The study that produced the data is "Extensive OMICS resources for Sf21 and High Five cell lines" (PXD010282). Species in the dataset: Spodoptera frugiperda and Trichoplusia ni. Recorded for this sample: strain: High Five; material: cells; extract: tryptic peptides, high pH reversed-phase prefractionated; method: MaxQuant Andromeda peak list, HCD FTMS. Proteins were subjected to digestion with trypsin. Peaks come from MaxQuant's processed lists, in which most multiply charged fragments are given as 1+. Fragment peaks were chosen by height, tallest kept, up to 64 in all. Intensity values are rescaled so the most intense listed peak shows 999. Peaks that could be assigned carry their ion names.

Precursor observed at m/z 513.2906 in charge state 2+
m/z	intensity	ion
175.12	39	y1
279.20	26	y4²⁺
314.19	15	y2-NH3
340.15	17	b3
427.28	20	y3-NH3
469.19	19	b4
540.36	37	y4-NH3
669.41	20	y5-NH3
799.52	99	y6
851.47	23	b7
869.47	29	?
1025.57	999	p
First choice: [Gln->pyro-Glu]-QDLELIRR
Chance of being right: 65%
Runners-up: [Gln->pyro-Glu]-QDLELLRR [35%]